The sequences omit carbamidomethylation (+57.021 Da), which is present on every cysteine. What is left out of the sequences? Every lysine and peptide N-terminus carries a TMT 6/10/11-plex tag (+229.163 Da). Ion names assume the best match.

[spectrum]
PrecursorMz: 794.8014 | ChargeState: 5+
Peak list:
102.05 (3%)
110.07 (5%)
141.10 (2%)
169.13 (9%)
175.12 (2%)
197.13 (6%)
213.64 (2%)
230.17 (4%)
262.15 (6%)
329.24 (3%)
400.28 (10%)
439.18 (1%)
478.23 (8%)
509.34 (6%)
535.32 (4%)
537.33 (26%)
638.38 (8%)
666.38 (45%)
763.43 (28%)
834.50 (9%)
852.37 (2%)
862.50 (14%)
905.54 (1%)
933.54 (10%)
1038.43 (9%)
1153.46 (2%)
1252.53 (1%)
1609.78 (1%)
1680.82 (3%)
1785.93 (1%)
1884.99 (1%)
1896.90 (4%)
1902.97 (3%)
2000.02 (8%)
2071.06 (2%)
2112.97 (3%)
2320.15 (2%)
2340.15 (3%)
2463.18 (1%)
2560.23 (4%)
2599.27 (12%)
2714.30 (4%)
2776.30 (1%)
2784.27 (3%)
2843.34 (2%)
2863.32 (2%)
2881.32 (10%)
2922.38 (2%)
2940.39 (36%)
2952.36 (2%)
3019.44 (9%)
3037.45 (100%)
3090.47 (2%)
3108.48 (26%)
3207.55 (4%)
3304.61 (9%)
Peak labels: 175.12: y1 +R, 262.15: y2 +S, 478.23: y4 +SE, 852.37: y8, 1038.43: y10 +GE, 1153.46: y11 +D, 1252.53: y12 +V, 1609.78: y13 +K, 1680.82: y14 +A, 1896.90: y16 +SE, 2112.97: y18 +SE, 2599.27: y20 +KE, 2714.30: y21 +D, 2843.34: y22 +E, 2940.39: y23 +P, 3037.45: y24 +P, 3108.48: y25 +A, 3207.55: y26 +V, 3304.61: y27 +P, 329.24: b1 +V, 400.28: b2 +A, 537.33: b3 +H, 666.38: b4 +E, 763.43: b5 +P, 862.50: b6 +V, 933.54: b7 +A, 2922.38: y23-H2O, 3019.44: y24-H2O, 3090.47: y25-H2O, 509.34: a3, 638.38: a4, 834.50: a6, 905.54: a7, 169.13: internal-PV-CO, 197.13: internal-PV, 439.18: internal-PPED, 102.05: E immonium, 110.07: H immonium, 230.17: whole tag
Candidate: VAHEPVAPPEDKESESEAKVDGETASDSESR (prob. 0.99)
Mods: only the fixed ones | Theoretical neutral mass: 3968.9696 Da | Mass error: +0.3 ppm | Intensity explained: 90% | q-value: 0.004 | Source protein: Phosphatidate cytidylyltransferase 2 (CDS2, O95674) | Position in protein: 8-38 | Taxon: Homo sapiens | Neutral mass: 3968.971 Da | Order not fixed by the main ion series: K12-E13, S14-E15, S16-E17, G22-E23, T24-D27, S28-E29

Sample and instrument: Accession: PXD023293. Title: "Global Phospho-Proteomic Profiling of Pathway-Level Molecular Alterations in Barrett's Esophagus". Sample from Homo sapiens. Conditions of this sample: material: esophageal biopsy; multiplexed: Barrett's esophagus, paired adjacent normal and non-Barrett's control biopsies. The protease here was trypsin. Instrument: Q Exactive HF-X. Charge deconvolution was applied to those fragments whose charge was readable.